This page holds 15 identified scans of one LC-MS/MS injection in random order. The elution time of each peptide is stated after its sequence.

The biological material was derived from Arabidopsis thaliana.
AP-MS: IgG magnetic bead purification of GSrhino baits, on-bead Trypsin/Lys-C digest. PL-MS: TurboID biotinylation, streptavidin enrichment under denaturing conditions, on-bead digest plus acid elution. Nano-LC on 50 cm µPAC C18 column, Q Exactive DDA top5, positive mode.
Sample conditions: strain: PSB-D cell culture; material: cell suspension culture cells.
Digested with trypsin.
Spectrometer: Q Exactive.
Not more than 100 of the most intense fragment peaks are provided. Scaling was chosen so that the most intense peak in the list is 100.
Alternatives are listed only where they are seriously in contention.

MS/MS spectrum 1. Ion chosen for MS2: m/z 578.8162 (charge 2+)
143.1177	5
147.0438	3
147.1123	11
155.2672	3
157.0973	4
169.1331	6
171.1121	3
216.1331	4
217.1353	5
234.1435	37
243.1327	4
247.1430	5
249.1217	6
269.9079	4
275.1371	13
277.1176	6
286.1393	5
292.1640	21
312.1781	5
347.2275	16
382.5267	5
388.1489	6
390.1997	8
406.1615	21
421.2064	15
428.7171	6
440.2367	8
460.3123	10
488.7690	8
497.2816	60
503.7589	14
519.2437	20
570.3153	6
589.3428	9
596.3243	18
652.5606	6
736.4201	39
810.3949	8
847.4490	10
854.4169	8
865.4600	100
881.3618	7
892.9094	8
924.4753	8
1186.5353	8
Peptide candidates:
* YKEFEIISK, firm
What each peak is: 865.4600: y7; 497.2816: y8²⁺; 736.4201: y6; 234.1435: y2; 292.1640: b2; 406.1615: internal-EFE; 519.2437: internal-EFEI; 347.2275: y3; 421.2064: b3; 275.1371: b2-NH3; 147.1123: y1; 847.4490: y7-H2O; 460.3123: y4; 390.1997: internal-FEI; 488.7690: y8-NH3²⁺; 810.3949: b6; 249.1217: internal-EF-CO; 388.1489: internal-EFE-H2O; 277.1176: internal-EF; 216.1331: y2-H2O; 243.1327: internal-EI
tR = 32.2 min

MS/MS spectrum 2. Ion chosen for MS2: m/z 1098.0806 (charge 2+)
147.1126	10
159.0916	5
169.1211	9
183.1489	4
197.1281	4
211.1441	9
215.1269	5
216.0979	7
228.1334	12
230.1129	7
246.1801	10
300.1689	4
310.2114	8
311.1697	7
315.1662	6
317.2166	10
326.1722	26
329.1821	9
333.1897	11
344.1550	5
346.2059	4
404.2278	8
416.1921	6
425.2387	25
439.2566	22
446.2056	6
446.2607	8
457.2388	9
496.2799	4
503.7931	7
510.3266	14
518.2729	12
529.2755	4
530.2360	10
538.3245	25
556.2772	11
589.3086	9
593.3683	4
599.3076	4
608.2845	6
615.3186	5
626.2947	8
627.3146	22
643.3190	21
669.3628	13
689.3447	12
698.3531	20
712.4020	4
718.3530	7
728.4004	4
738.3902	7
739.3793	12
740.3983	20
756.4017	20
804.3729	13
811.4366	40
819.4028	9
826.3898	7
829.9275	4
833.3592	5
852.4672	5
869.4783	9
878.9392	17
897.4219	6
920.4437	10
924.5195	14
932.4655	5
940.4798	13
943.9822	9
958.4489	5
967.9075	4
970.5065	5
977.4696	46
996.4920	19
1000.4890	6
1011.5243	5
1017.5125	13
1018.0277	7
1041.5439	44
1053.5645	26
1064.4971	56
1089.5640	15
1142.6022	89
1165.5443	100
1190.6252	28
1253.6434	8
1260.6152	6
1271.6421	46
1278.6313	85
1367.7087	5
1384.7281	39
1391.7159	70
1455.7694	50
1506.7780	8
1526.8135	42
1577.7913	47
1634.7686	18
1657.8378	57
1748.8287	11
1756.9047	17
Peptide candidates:
* IPVEVMAALEPIKDNEEAVK, firm
What each peak is: 1142.6022: y10; 1657.8378: y15; 1455.7694: y13; 1271.6421: y11; 1041.5439: y19²⁺; 1526.8135: y14; 811.4366: b8; 1384.7281: y12; 326.1722: internal-PVE; 1053.5645: b10; 538.3245: b5; 425.2387: internal-PVEV; 439.2566: b4; 627.3146: y11-H2O²⁺; 740.3983: b7; 1756.9047: y16; 1089.5640: p-NH3²⁺; 510.3266: a5; 924.5195: b9; 804.3729: y7; 669.3628: b6; 689.3447: y6; 556.2772: internal-PVEVM; 147.1126: y1; 246.1801: y2; 317.2166: y3; 211.1441: b2; 446.2607: y4; 310.2114: b3; 1253.6434: y11-H2O; 1367.7087: y12-NH3; 932.4655: y8; 712.4020: a7; 183.1489: a2; 197.1281: internal-PV
tR = 43.8 min

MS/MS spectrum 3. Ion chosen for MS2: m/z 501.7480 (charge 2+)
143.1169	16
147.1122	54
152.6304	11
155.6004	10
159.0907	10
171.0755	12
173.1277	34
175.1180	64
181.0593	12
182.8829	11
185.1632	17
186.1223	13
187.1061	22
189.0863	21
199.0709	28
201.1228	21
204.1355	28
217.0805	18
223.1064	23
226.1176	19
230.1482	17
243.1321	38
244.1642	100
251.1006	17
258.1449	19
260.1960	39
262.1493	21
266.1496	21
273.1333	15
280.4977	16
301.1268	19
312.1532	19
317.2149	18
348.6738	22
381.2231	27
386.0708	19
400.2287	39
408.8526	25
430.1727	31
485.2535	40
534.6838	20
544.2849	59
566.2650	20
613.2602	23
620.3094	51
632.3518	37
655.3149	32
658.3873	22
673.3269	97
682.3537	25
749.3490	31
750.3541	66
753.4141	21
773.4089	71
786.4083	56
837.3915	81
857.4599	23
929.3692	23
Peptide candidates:
* ESLEYHPK, firm
What each peak is: 244.1642: y2; 673.3269: y5; 544.2849: y4; 786.4083: y6; 147.1122: y1; 655.3149: y5-H2O; 430.1727: internal-EYH; 199.0709: b2-H2O; 381.2231: y3; 189.0863: a2; 312.1532: b3-H2O; 217.0805: b2
tR = 16.9 min

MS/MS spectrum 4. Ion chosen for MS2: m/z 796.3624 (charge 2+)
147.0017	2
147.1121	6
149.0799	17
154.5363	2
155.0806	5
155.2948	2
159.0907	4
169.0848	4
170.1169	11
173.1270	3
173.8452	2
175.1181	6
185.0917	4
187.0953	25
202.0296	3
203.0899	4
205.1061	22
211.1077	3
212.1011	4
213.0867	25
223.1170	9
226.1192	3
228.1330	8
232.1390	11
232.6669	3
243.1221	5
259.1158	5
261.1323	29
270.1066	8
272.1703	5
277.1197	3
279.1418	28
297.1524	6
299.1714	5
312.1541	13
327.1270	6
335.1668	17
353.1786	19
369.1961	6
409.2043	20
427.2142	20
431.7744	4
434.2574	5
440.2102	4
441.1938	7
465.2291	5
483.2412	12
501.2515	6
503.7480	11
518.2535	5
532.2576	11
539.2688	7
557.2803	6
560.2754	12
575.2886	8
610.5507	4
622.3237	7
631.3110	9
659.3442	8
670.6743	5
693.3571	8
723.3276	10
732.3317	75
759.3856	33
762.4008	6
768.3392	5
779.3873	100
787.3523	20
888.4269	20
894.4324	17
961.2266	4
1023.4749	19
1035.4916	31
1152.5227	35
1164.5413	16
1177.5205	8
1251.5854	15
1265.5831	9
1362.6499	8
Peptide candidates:
* GPGDTEFEGGIYHGR, firm
What each peak is: 759.3856: y7; 1035.4916: y9; 787.3523: p-H2O²⁺; 888.4269: y8; 1164.5413: y10; 232.1390: y2; 532.2576: y4; 1265.5831: y11; 327.1270: b4; 175.1181: y1; 369.1961: y3; 155.0806: b2; 518.2535: y9²⁺; 212.1011: b3
tR = 29.9 min

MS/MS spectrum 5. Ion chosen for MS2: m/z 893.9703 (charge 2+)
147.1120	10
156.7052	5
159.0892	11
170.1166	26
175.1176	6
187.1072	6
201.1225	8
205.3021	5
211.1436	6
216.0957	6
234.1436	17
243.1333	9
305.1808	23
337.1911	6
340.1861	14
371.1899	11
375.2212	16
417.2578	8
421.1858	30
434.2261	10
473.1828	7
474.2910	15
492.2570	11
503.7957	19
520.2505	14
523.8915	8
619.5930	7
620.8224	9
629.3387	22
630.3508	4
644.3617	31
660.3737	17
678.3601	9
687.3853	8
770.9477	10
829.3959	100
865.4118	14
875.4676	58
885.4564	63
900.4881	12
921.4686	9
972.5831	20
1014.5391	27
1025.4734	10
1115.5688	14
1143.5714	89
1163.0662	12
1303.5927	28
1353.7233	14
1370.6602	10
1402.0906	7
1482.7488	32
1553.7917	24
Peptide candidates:
* RIFPDTVANEPLEASK, firm
What each peak is: 1143.5714: b10; 885.4564: p-NH3²⁺; 1482.7488: b13; 644.3617: y6; 1014.5391: b9; 1553.7917: b14; 305.1808: y3; 629.3387: b5; 234.1436: y2; 340.1861: internal-EPL; 1353.7233: b12; 900.4881: b8; 434.2261: y4; 1370.6602: y13; 147.1120: y1; 620.8224: b11²⁺; 243.1333: internal-LE; 201.1225: internal-TV; 417.2578: b3; 211.1436: internal-PL
tR = 35.7 min

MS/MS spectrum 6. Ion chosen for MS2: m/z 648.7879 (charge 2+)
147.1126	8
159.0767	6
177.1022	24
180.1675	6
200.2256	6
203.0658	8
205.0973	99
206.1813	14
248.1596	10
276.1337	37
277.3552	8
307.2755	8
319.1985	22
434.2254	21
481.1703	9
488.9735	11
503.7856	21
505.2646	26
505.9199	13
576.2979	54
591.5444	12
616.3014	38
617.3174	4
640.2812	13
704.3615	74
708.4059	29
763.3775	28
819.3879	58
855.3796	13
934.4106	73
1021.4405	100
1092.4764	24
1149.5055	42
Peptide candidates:
* FGASDDGAAADATK, firm
What each peak is: 1021.4405: y11; 205.0973: b2; 704.3615: y8; 934.4106: y10; 819.3879: y9; 576.2979: y6; 1149.5055: y13; 276.1337: b3; 505.2646: y5; 1092.4764: y12; 177.1022: a2; 319.1985: y3; 434.2254: y4; 640.2812: p-NH3²⁺; 248.1596: y2; 203.0658: internal-SD; 147.1126: y1; 159.0767: internal-AS
tR = 18.7 min

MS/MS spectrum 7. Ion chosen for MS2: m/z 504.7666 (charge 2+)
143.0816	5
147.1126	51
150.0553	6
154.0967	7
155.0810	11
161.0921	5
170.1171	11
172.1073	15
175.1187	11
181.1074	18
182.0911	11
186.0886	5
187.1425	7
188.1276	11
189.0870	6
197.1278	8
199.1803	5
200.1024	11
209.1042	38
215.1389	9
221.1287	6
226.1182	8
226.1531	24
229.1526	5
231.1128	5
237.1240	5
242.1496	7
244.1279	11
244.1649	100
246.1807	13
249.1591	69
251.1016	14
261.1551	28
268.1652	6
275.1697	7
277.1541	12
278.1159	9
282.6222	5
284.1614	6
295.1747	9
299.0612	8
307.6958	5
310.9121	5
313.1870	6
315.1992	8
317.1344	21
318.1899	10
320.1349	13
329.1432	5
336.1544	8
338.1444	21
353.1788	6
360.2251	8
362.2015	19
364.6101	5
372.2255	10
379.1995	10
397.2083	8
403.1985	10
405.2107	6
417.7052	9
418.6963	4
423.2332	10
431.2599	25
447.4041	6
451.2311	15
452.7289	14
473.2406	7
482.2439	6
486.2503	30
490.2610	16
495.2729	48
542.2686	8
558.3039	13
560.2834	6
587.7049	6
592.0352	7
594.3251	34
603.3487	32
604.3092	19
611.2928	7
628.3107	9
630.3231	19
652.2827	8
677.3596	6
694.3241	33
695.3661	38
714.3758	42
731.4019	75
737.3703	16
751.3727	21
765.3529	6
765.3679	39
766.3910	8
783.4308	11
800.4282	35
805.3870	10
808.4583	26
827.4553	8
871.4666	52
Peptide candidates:
* HAEIWGAPK, firm
What each peak is: 244.1649: y2; 871.4666: y8; 147.1126: y1; 765.3679: b7; 209.1042: b2; 800.4282: y7; 694.3241: b6; 226.1531: y2-H2O; 338.1444: b3; 181.1074: a2; 737.3703: a7; 451.2311: b4; 320.1349: b3-H2O; 558.3039: y5; 372.2255: y4; 423.2332: a4; 226.1182: b4²⁺; 315.1992: y3
tR = 23.0 min

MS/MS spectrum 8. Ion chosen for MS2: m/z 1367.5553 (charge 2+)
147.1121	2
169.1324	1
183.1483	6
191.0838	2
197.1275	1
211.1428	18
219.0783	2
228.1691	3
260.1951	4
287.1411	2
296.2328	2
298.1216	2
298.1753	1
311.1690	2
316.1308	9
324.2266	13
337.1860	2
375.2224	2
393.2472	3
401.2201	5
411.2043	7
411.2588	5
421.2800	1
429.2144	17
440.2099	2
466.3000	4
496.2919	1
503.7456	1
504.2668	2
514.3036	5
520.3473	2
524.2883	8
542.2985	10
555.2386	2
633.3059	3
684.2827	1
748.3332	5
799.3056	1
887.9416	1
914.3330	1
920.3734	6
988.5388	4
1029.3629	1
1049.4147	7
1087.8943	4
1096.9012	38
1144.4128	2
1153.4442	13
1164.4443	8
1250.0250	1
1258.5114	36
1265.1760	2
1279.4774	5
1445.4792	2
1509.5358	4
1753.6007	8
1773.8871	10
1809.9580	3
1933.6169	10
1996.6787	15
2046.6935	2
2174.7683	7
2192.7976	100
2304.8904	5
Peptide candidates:
* SMPLLPVNEDEDDDDEGDDEEDLK, firm
What each peak is: 2192.7976: y19; 1096.9012: y19²⁺; 1258.5114: y22²⁺; 211.1428: internal-PL; 429.2144: b4; 1996.6787: y17; 1153.4442: y20²⁺; 324.2266: internal-PLL; 542.2985: b5; 316.1308: b3; 1753.6007: y15; 524.2883: b5-H2O; 1164.4443: y10; 411.2043: b4-H2O; 1049.4147: y9; 920.3734: y8; 183.1483: internal-PL-CO; 748.3332: y6; 401.2201: a4; 1279.4774: y11; 514.3036: a5; 1087.8943: y19-H2O²⁺; 1509.5358: y13; 260.1951: y2; 633.3059: y5; 555.2386: internal-PVNED; 520.3473: internal-PLLPV; 219.0783: b2; 375.2224: y3; 191.0838: a2; 311.1690: internal-PVN; 298.1216: b3-H2O; 504.2668: y4; 147.1121: y1; 440.2099: internal-PVNE; 684.2827: internal-PVNEDE; 169.1324: internal-PV-CO; 421.2800: internal-PLLP; 197.1275: internal-PV
tR = 40.3 min

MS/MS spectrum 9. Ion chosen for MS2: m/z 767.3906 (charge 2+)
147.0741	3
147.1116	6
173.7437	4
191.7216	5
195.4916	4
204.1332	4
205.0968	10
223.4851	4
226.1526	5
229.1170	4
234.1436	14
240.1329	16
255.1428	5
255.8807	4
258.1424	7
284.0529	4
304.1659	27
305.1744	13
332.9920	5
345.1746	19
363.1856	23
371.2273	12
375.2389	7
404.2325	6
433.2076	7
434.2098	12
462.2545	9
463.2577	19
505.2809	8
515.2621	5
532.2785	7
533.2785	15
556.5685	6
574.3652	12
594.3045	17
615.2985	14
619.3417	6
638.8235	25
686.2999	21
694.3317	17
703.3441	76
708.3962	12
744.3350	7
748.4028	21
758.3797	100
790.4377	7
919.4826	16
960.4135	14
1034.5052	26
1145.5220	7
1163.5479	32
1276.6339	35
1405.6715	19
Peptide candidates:
* KEIEDETDRITGK, firm
What each peak is: 758.3797: p-H2O²⁺; 703.3441: y12²⁺; 1276.6339: y11; 1163.5479: y10; 1034.5052: y9; 638.8235: y11²⁺; 1405.6715: y12; 694.3317: b12²⁺; 240.1329: b2-H2O; 919.4826: y8; 615.2985: b5; 960.4135: b8; 305.1744: y3; 574.3652: y5; 371.2273: b3; 790.4377: y7; 744.3350: b6; 1145.5220: y10-H2O; 258.1424: b2; 147.1116: y1; 204.1332: y2
tR = 20.5 min

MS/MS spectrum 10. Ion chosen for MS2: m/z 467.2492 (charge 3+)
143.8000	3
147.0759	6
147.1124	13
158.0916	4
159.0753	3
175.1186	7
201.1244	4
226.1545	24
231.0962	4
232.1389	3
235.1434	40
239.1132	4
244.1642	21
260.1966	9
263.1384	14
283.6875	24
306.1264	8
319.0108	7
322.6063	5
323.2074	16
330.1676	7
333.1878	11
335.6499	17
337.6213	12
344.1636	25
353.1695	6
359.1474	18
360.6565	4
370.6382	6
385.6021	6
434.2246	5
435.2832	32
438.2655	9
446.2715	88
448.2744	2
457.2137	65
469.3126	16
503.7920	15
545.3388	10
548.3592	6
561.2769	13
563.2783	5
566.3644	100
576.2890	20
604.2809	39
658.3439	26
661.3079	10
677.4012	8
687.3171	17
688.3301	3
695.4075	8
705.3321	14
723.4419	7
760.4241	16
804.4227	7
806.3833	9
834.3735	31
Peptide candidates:
* RGENFTEPPKPK, firm
What each peak is: 566.3644: y5; 457.2137: b4; 604.2809: b5; 834.3735: b7; 344.1636: b6-H2O²⁺; 283.6875: y5²⁺; 226.1545: y2-H2O; 244.1642: y2; 576.2890: a5; 687.3171: b6-H2O; 469.3126: y4; 323.2074: internal-PPK; 705.3321: b6; 147.1124: y1; 806.3833: a7; 695.4075: y6; 677.4012: y6-H2O; 353.1695: b6²⁺; 231.0962: internal-TE
tR = 18.4 min

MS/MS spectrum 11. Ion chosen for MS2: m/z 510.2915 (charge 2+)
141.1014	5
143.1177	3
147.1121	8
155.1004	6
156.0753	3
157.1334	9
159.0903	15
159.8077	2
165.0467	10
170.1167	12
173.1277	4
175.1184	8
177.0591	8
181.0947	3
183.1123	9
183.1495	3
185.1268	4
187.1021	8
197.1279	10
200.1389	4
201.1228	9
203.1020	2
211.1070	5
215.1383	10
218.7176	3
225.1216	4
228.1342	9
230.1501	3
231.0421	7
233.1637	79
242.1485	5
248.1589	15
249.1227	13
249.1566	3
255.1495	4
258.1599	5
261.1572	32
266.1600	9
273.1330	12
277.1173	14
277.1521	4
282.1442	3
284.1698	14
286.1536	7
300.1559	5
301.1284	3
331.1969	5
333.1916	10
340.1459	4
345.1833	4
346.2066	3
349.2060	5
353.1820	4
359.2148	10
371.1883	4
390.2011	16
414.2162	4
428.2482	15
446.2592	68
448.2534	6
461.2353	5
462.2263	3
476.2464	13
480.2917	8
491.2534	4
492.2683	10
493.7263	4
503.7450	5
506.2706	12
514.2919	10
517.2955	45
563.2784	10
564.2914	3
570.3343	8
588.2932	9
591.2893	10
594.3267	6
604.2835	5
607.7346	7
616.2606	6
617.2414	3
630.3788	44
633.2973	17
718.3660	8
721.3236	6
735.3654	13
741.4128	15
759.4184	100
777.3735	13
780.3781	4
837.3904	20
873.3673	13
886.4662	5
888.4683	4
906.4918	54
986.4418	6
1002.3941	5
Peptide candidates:
* IFEIAPTTK, firm
What each peak is: 759.4184: y7; 233.1637: a2; 446.2592: y4; 906.4918: y8; 517.2955: y5; 630.3788: y6; 261.1572: b2; 390.2011: b3; 428.2482: y4-H2O; 741.4128: y7-H2O; 248.1589: y2; 277.1173: internal-FE; 249.1227: internal-FE-CO; 157.1334: internal-IA-CO; 147.1121: y1; 461.2353: internal-FEIA; 331.1969: y3-H2O; 300.1559: internal-PTT; 349.2060: y3; 185.1268: internal-IA; 371.1883: internal-APTT; 282.1442: internal-PTT-H2O; 230.1501: y2-H2O; 203.1020: internal-TT
tR = 33.7 min

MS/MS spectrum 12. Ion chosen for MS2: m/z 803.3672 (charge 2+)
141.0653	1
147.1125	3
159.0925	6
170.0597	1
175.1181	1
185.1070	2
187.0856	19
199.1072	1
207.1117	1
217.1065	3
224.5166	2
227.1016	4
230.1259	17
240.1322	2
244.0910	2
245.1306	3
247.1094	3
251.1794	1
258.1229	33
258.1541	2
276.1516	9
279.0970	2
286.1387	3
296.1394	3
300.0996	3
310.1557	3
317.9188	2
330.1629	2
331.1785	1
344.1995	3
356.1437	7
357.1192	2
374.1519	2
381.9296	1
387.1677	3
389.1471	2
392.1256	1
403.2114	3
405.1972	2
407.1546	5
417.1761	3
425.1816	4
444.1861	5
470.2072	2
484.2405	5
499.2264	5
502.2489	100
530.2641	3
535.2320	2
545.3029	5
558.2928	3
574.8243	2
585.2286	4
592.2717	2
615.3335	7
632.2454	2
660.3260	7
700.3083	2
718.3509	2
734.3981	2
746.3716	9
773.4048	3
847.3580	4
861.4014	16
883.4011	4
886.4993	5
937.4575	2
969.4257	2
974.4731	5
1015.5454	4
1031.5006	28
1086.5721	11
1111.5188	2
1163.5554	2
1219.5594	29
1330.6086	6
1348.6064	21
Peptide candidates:
* AWEGMGIDMIPEEK, firm
What each peak is: 502.2489: y4; 258.1229: b2; 1219.5594: y11; 1031.5006: y9; 1348.6064: y12; 230.1259: a2; 861.4014: y7; 276.1516: y2; 746.3716: y6; 615.3335: y5; 356.1437: internal-PEE; 159.0925: imm W; 1330.6086: y12-H2O; 974.4731: y8; 444.1861: b4; 484.2405: y4-H2O; 227.1016: internal-PE; 147.1125: y1; 245.1306: internal-MI; 417.1761: internal-MGID; 286.1387: internal-GID; 387.1677: b3; 632.2454: b6; 405.1972: y3; 199.1072: internal-PE-CO
tR = 42.6 min

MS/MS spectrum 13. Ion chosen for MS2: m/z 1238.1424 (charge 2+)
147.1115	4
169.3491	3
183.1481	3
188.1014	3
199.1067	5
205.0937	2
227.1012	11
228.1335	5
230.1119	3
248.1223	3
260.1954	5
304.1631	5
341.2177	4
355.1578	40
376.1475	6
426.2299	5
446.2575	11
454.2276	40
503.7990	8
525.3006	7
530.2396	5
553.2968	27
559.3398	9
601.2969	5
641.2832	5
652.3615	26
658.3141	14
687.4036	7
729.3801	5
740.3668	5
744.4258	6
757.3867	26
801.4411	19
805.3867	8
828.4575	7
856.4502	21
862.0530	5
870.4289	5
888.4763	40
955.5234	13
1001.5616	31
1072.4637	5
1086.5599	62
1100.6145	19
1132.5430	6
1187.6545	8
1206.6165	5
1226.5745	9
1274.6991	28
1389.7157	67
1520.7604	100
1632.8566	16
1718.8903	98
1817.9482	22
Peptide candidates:
* FGVPEQVVVMDSSVLSGGGALGELK, firm
What each peak is: 1520.7604: y16; 1718.8903: y18; 1389.7157: y15; 1086.5599: b10; 355.1578: internal-PEQ; 888.4763: y10; 454.2276: internal-VPEQ; 1001.5616: y11; 1274.6991: y14; 553.2968: internal-PEQVV; 757.3867: b7; 652.3615: internal-PEQVVV; 1817.9482: y19; 856.4502: b8; 801.4411: y9; 1100.6145: y12; 658.3141: b6; 955.5234: b9; 446.2575: y4; 227.1012: internal-PE; 559.3398: y5; 1187.6545: y13; 687.4036: y7; 828.4575: a8; 744.4258: y8; 740.3668: b7-NH3; 641.2832: b6-NH3; 304.1631: b3; 260.1954: y2; 228.1335: internal-QV; 199.1067: internal-PE-CO; 147.1115: y1; 205.0937: b2
tR = 46.3 min

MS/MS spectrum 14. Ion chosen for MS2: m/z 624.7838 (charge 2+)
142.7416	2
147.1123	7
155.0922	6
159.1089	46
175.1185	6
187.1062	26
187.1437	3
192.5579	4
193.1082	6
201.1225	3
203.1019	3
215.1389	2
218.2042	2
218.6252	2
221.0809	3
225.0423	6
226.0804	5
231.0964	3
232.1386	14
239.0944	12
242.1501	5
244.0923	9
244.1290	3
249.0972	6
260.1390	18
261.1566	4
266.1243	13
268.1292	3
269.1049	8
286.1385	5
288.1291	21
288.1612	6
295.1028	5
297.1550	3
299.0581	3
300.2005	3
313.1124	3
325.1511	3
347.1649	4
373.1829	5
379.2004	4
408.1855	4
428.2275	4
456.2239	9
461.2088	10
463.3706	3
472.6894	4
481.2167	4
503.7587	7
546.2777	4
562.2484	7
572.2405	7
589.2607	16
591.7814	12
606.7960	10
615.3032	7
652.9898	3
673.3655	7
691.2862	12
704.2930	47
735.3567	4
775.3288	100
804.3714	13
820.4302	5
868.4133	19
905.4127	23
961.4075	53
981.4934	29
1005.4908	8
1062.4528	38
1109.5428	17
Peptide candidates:
* SVTWADQNDGR, firm
What each peak is: 775.3288: y7; 961.4075: y8; 704.2930: y6; 159.1089: a2; 1062.4528: y9; 187.1062: b2; 589.2607: y5; 232.1386: y2; 461.2088: y4; 244.0923: internal-DQ; 456.2239: b4-H2O; 572.2405: y5-NH3; 175.1185: y1; 472.6894: y8-NH3²⁺; 347.1649: y3; 201.1225: internal-VT
tR = 21.5 min

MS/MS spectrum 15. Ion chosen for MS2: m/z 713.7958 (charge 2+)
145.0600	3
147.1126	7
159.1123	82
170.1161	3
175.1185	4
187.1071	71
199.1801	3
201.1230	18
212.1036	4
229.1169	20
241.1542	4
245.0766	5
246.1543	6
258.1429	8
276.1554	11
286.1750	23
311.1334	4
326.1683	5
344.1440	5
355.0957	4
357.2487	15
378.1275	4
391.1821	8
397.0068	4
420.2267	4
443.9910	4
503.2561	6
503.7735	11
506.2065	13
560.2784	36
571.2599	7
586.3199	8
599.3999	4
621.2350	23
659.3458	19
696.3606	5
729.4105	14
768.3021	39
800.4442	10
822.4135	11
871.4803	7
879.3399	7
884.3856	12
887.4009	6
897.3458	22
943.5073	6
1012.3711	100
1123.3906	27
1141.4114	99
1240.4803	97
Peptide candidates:
* SVVEDEFDDDEK, firm
What each peak is: 1012.3711: y8; 1141.4114: y9; 1240.4803: y10; 159.1123: a2; 187.1071: b2; 768.3021: y6; 286.1750: b3; 621.2350: y5; 897.3458: y7; 229.1169: internal-VE; 201.1230: internal-VE-CO; 506.2065: y4; 276.1554: y2; 258.1429: y2-H2O; 391.1821: y3; 147.1126: y1; 879.3399: y7-H2O; 245.0766: internal-ED; 344.1440: internal-VED; 378.1275: internal-FDD
tR = 28.5 min